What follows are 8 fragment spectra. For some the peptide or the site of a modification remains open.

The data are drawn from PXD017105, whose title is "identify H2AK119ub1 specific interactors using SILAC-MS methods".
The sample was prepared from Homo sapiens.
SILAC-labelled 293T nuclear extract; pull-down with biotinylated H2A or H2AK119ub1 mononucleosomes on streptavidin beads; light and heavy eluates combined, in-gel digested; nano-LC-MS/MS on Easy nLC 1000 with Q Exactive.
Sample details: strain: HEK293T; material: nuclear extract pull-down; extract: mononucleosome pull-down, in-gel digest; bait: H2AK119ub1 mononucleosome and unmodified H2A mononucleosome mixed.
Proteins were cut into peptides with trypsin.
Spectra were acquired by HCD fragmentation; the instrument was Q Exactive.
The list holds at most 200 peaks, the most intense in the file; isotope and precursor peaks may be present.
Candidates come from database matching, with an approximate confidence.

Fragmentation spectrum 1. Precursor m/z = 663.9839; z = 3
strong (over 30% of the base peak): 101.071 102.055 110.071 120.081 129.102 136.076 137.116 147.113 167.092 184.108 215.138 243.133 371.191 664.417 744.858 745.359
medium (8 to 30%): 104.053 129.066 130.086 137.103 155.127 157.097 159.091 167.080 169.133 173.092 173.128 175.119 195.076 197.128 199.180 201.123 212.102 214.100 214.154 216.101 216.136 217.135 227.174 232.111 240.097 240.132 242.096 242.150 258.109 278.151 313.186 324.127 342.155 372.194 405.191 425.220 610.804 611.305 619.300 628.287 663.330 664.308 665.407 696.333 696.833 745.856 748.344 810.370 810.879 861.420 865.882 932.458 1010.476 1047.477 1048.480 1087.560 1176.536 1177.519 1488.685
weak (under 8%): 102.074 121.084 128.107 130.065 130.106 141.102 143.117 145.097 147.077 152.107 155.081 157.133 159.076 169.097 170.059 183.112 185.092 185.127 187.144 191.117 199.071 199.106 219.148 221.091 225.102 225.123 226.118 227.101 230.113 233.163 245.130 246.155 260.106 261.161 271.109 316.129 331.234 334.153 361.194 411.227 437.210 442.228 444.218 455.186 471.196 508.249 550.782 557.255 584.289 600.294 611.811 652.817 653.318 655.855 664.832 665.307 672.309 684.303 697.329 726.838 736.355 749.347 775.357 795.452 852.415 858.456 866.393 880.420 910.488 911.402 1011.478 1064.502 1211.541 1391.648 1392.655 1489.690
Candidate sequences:
1. LEQMPSKEDAIEH(cam)FMK (fairly confident)
Mass error: -1.9 ppm; Share of listed intensity explained: 48%; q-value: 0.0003
Fragment annotation: 129.102 y1-H2O+, 215.138 a2+, 101.071 Q immonium, 120.081 F immonium, 243.133 b2+, 744.858 y12++, 371.191 b3+, 147.113 y1+, 745.359 y12++ isotope, 110.071 H immonium, 102.055 E immonium, 104.053 M immonium, 619.300 y4+, 748.344 y5+, 313.186 int(PSK), 1176.536 y9+, 130.086 y1-NH3+, 1047.477 y8+, 865.882 y14-NH3++, 425.220 y3+, 810.370 y13++, 932.458 y7+, 1488.685 y12+, 745.856 y12++ 2nd isotope, 696.833 y11++ isotope, 861.420 y6+, 628.287 int(PSKEDA), 696.333 y11++, 1048.480 y8+ isotope, 278.151 y2+, 372.194 b3+ isotope, 316.129 int(MPS), 557.255 int(PSKED), 442.228 int(PSKE), 749.347 y5+ isotope, 652.817 y10++, 1392.655 y11+ isotope, 1489.690 y12+ isotope, 653.318 y10++ isotope, 697.329 y11++ 2nd isotope, 471.196 int(EH(cam)F), 736.355 y12-NH3++, 437.210 int(IEH(cam)), 1391.648 y11+, 225.123 b2-H2O+, 508.249 int(AIEH(cam)), 121.084 F immonium isotope, 102.074 Q immonium isotope, 130.106 y1-H2O+ isotope

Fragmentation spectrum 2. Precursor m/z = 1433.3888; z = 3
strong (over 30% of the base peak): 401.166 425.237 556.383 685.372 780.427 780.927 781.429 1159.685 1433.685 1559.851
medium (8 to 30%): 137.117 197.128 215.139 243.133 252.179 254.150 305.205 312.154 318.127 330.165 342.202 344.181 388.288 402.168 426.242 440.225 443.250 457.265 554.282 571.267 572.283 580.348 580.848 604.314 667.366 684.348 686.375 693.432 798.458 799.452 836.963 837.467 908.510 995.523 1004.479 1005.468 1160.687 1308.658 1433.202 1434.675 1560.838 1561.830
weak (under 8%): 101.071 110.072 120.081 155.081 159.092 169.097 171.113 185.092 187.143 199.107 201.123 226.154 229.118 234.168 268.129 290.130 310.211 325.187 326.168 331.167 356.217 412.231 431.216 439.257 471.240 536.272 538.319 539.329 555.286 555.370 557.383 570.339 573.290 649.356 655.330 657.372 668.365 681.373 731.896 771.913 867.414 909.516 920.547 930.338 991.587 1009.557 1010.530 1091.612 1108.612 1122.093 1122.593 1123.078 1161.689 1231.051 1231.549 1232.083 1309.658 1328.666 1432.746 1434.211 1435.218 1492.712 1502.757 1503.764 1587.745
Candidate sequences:
1. LDLTLEIQTVGEQENGDEAPGVWMIPTSDPAANLHPAK(+8)PK(+8) (fairly confident)
Mass error: -2.4 ppm; Share of listed intensity explained: 76%; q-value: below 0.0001
Fragment annotation: 780.427 y15++, 780.927 y15++ isotope, 1159.685 y11+, 556.383 y5+, 1559.851 y15+, 685.372 b6+, 781.429 y15++ 2nd isotope, 425.237 b4-H2O+, 401.166 int(PTSD), 252.179 y2+, 1160.687 y11+ isotope, 580.348 y11++, 443.250 b4+, 667.366 b6-H2O+, 215.139 int(LT), 798.458 b7+, 580.848 y11++ isotope, 330.165 int(DLT), 318.127 int(WM), 312.154 int(DLT-H2O), 686.375 b6+ isotope, 305.205 int(PAK(+8)), 571.267 int(PGVWM), 137.117 y1-H2O+, 342.202 b3+, 684.348 int(PGVWMI), 254.150 int(PGV), 836.963 y16++, 908.510 b8-H2O+, 457.265 int(LTLE), 440.225 int(PGVW), 344.181 int(TLE), 604.314 int(PAANLH), 693.432 y6+, 197.128 int(LT-H2O), 243.133 int(LE), 402.168 int(PTSD) isotope, 426.242 b4-H2O+ isotope, 995.523 y18++, 837.467 y16++ isotope, 388.288 y3+, 229.118 b2+, 155.081 int(PG), 668.365 b6-H2O+ isotope, 187.143 int(LT-CO), 1122.093 y21++, 557.383 y5+ isotope, 199.107 int(PT), 159.092 W immonium, 538.319 b5-H2O+, 356.217 int(LEI), 1009.557 b9-H2O+, 1122.593 y21++ isotope, 920.547 y8+, 290.130 int(WM-CO), 1108.612 b10-H2O+, 169.097 int(AP), 991.587 y9+, 771.913 y15-NH3++, 909.516 b8-H2O+ isotope, 234.168 y2-H2O+, 1161.689 y11+ 2nd isotope, 201.123 a2+, 1010.530 b9-NH3+, 681.373 y13++, 731.896 y14++, 325.187 int(APGV), 171.113 int(PT-CO), 326.168 int(TLE-H2O), 331.167 int(DLT) isotope, 101.071 Q immonium, 110.072 H immonium

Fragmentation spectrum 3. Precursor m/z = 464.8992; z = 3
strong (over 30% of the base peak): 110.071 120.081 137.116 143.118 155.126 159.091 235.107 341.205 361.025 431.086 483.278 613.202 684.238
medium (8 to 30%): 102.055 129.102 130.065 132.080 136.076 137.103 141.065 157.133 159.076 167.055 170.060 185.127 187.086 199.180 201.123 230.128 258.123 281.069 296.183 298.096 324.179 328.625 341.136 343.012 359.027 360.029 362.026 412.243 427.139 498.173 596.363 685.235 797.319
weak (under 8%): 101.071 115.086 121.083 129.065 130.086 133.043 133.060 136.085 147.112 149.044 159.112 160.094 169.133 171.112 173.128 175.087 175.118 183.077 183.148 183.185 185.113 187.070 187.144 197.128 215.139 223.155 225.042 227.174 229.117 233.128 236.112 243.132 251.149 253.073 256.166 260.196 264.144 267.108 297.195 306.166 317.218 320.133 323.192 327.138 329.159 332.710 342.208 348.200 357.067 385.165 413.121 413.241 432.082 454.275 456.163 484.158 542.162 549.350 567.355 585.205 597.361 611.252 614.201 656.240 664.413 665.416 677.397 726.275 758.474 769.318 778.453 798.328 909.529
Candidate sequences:
1. ADC(cam)HEALLAAWK(+8) (confident)
Mass error: +0.8 ppm; Share of listed intensity explained: 45%; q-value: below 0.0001
Fragment annotation: 159.091 W immonium, 110.071 H immonium, 341.205 y2+, 137.116 y1-H2O+, 483.278 y4+, 155.126 y1+, 684.238 b6+, 613.202 b5+, 412.243 y3+, 797.319 b7+, 298.096 b5-H2O++, 596.363 y5+, 685.235 b6+ isotope, 102.055 E immonium, 427.139 int(C(cam)HE), 159.076 a2+, 324.179 y2-NH3+, 498.173 int(C(cam)HEA), 256.166 int(LAA), 187.070 b2+, 614.201 b5+ isotope, 484.158 b4+, 456.163 a4+, 656.240 a6+, 909.529 y8+, 542.162 int(DC(cam)HE), 585.205 a5+, 798.328 b7+ isotope, 323.192 y2-H2O+, 133.043 C(cam) immonium, 413.121 int(DC(cam)H), 160.094 W immonium isotope, 597.361 y5+ isotope, 342.208 y2+ isotope, 329.159 int(AAW)

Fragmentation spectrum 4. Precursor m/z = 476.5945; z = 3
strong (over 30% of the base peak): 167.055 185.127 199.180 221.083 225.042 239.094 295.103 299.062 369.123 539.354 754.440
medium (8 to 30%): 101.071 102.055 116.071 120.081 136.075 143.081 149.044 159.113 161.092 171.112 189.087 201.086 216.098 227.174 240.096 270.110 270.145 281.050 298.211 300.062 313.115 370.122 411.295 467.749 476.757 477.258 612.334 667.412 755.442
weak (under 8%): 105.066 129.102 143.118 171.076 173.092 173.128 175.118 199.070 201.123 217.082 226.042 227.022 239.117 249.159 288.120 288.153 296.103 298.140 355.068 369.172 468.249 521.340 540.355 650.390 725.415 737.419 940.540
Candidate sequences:
1. STVAESVSQQILR(+10) (confident)
Mass error: -2.7 ppm; Share of listed intensity explained: 25%; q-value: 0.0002
Fragment annotation: 754.440 y6+, 539.354 y4+, 185.127 y1+, 411.295 y3+, 270.145 b3-H2O+, 298.211 y2+, 161.092 a2+, 189.087 b2+, 102.055 E immonium, 667.412 y5+, 755.442 y6+ isotope, 101.071 Q immonium, 270.110 int(AES-H2O), 650.390 y5-NH3+, 540.355 y4+ isotope, 940.540 y8+, 737.419 y6-NH3+, 171.076 b2-H2O+, 288.153 b3+, 288.120 int(AES), 521.340 y4-H2O+

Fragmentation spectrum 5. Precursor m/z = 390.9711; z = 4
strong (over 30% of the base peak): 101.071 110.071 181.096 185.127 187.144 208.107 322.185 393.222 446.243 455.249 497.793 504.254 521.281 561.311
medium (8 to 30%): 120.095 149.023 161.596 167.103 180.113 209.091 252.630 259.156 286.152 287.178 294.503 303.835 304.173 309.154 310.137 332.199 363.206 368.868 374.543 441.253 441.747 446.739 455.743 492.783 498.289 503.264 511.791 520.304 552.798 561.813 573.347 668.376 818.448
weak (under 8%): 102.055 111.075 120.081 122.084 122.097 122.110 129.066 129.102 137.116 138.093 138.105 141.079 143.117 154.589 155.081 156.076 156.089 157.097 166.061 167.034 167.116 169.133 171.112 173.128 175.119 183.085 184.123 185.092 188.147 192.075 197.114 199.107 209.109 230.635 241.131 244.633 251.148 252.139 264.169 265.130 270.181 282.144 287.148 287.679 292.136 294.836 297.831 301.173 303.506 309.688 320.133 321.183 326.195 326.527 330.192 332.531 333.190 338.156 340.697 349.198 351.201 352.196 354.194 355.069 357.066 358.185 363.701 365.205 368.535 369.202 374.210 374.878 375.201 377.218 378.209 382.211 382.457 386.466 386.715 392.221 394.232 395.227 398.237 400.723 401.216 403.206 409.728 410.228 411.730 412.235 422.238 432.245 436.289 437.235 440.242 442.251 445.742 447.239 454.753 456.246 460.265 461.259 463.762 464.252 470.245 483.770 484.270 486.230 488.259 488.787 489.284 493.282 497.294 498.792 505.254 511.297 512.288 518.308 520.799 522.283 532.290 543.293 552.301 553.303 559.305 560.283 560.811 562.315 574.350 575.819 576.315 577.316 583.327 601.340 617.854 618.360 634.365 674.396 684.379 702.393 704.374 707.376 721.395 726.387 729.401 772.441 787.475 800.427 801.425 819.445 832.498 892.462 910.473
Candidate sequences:
1. QPTLHR(+10)PSIQAHR(+10) (confident)
Mass error: +0.3 ppm; Share of listed intensity explained: 56%; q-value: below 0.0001
Fragment annotation: 110.071 H immonium, 185.127 y1+, 393.222 y3+, 504.254 y4-NH3+, 322.185 y2+, 561.311 y9++, 455.249 b8-H2O++, 208.107 b2-H2O+, 101.071 a1+, 521.281 y4+, 181.096 int(PT-H2O), 374.543 y9+++, 304.173 y2-H2O+, 455.743 b8-NH3++, 161.596 y2++, 818.448 y7+, 209.091 b2-NH3+, 252.630 y4-NH3++, 363.206 b6-H2O++, 492.783 y8++, 552.798 y9-NH3++, 561.813 y9++ isotope, 511.791 b9-H2O++, 309.154 b3-H2O+, 310.137 b3-NH3+, 668.376 y11++, 520.799 b9++, 422.238 b4-H2O+, 167.116 y1-H2O+, 721.395 y6+, 197.114 y3++, 185.092 int(PS), 412.235 y10+++, 505.254 y4-NH3+ isotope, 209.109 b2-H2O+ isotope, 363.701 b6-NH3++, 575.819 b10-H2O++, 617.854 y10++, 157.097 int(PS-CO), 456.246 b8-NH3++ isotope, 351.201 int(R(+10)PS), 374.878 y9+++ isotope, 386.466 parent-H2O++++, 488.259 int(HR(+10)PS), 484.270 y8-NH3++, 552.301 y9-H2O++, 560.283 b5-NH3+, 409.728 y7++, 618.360 y10++ isotope, 562.315 y9++ 2nd isotope, 512.288 b9-H2O++ isotope, 171.112 int(PT-CO), 386.715 parent-NH3++++, 634.365 y5+, 522.283 y4+ isotope, 518.308 int(TLHR(+10)), 553.303 y9-NH3++ isotope, 726.387 b6-NH3+, 111.075 H immonium isotope, 251.148 int(LH), 819.445 y7+ isotope, 264.169 int(R(+10)P), 352.196 y6-H2O++, 333.190 int(R(+10)PS-H2O), 199.107 int(PT), 464.252 b8++, 411.730 b7-H2O++, 910.473 b8-NH3+, 704.374 y6-NH3+, 400.723 y7-H2O++, 493.282 y8++ isotope, 410.228 y7++ isotope, 401.216 y7-NH3++

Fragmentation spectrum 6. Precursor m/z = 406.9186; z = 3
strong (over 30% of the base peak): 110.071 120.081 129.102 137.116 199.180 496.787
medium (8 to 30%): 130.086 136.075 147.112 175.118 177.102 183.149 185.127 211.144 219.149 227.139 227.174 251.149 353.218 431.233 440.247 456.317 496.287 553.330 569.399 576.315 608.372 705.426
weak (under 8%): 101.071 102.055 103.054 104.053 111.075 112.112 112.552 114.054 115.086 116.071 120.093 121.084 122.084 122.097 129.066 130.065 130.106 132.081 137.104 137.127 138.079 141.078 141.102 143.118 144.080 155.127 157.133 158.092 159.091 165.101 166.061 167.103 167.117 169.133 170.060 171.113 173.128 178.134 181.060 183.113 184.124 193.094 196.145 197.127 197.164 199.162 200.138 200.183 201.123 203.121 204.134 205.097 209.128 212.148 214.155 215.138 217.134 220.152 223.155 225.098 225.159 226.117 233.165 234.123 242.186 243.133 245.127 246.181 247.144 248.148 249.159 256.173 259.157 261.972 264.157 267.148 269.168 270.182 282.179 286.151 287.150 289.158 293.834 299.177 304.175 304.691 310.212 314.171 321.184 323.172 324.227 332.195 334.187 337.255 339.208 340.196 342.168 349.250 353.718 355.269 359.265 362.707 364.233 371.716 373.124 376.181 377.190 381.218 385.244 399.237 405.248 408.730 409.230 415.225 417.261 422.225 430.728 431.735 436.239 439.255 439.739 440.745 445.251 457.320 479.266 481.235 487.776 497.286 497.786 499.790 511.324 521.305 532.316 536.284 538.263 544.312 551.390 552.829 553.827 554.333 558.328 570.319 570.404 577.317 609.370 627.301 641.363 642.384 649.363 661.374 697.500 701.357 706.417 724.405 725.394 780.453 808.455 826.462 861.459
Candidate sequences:
1. LLLHR(+10)PFFR(+10) (confident)
Mass error: +3.2 ppm; Share of listed intensity explained: 37%; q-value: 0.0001
Fragment annotation: 120.081 F immonium, 496.787 y7++, 199.180 a2+, 110.071 H immonium, 576.315 y4+, 185.127 y1+, 440.247 y6++, 553.330 y8++, 227.174 b2+, 121.084 F immonium isotope, 497.286 y7++ isotope, 553.827 y8++ isotope, 440.745 y6++ isotope, 371.716 y5++, 577.317 y4+ isotope, 497.786 y7++ 2nd isotope, 167.117 y1-H2O+, 293.834 y6+++, 364.233 int(LLH), 479.266 y3+, 332.195 y2+, 554.333 y8++ 2nd isotope, 725.394 y5-NH3+, 200.183 a2+ isotope, 417.261 int(LHR(+10)), 111.075 H immonium isotope

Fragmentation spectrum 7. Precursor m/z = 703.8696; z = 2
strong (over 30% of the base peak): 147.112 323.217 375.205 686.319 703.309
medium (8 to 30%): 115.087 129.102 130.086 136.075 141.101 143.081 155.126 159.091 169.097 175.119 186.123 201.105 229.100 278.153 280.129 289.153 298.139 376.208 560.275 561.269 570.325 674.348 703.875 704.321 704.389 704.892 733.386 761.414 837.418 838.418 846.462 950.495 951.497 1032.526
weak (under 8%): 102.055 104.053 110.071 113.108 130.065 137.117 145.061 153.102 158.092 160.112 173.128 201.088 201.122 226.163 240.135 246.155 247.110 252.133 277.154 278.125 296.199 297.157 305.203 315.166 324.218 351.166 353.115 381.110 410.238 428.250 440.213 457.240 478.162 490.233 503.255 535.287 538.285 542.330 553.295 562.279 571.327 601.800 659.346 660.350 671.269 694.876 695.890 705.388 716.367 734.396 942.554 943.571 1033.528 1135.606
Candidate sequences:
1. AAEK(cam)LYLADPMK (tentative)
2. AAE(cam)KLYLADPMK (doubtful)
Fragment annotation (best match): 375.205 y3+, 147.112 y1+, 129.102 y1-H2O+, 837.418 y7+, 278.153 y2+, 950.495 y8+, 201.105 int(PM-CO), 136.075 Y immonium, 376.208 y3+ isotope, 570.325 b5+, 229.100 int(PM), 733.386 b6+, 130.086 y1-NH3+, 561.269 y5+, 115.087 a2+, 674.348 y6+, 1032.526 b9+, 951.497 y8+ isotope, 838.418 y7+ isotope, 143.081 b2+, 846.462 b7+, 490.233 y4+, 440.213 b4-NH3+, 1033.528 b9+ isotope, 553.295 b5-NH3+, 734.396 b6+ isotope, 428.250 int(EK(cam)L), 315.166 int(EK(cam)), 659.346 y11-H2O++, 542.330 a5+, 457.240 b4+, 705.388 a6+, 571.327 b5+ isotope, 277.154 int(LY), 297.157 int(EK(cam)-H2O), 410.238 int(EK(cam)L-H2O), 716.367 b6-NH3+, 201.088 int(AE), 104.053 M immonium, 1135.606 y9+, 102.055 E immonium

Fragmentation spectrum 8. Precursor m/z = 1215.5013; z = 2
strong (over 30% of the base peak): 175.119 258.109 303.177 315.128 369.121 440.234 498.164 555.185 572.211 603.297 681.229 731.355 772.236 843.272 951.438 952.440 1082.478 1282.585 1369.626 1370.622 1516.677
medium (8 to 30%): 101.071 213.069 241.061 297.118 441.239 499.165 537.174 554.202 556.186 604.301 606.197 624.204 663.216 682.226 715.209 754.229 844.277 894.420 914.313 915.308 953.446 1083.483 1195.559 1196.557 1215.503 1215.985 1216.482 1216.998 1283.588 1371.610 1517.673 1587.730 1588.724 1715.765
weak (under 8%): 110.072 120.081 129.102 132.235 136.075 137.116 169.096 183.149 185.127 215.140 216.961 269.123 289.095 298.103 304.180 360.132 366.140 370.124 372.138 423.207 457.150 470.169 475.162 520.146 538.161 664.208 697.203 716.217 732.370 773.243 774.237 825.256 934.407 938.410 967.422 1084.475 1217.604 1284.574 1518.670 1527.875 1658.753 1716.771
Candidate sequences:
1. C(pyrocam)PQEGC(cam)GAAFSSLMGYQYHQR (leaning)
Fragment annotation: 369.121 b3+, 555.185 b5+, 951.438 y7+, 498.164 b4+, 1082.478 y8+, 440.234 y3+, 1369.626 y11+, 843.272 b8+, 303.177 y2+, 315.128 int(QEG), 1516.677 y12+, 175.119 y1+, 603.297 y4+, 772.236 b7+, 731.355 y5+, 572.211 int(PQEGC(cam)), 1370.622 y11+ isotope, 1282.585 y10+, 952.440 y7+ isotope, 258.109 int(QE), 1517.673 y12+ isotope, 1587.730 y13+, 1195.559 y9+, 101.071 Q immonium, 715.209 b6+, 241.061 b2+, 894.420 y6+, 556.186 b5+ isotope, 1083.483 y8+ isotope, 914.313 b9+, 1588.724 y13+ isotope, 537.174 b5-H2O+, 297.118 int(QEG-H2O), 1215.503 parent++, 1715.765 y15+, 213.069 a2+, 754.229 b7-H2O+, 1283.588 y10+ isotope, 1196.557 y9+ isotope, 499.165 b4+ isotope, 441.239 y3+ isotope, 604.301 y4+ isotope, 953.446 y7+ 2nd isotope, 844.277 b8+ isotope, 915.308 b9+ isotope, 370.124 b3+ isotope, 289.095 int(C(cam)GA), 697.203 b6-H2O+, 1716.771 y15+ isotope, 538.161 b5-NH3+, 120.081 F immonium, 773.243 b7+ isotope, 1658.753 y14+, 934.407 y7-NH3+, 1518.670 y12+ 2nd isotope, 716.217 b6+ isotope, 360.132 int(C(cam)GAA), 470.169 a4+, 423.207 y3-NH3+, 825.256 b8-H2O+, 304.180 y2+ isotope, 938.410 y16++, 110.072 H immonium, 475.162 int(QEGC(cam)), 136.075 Y immonium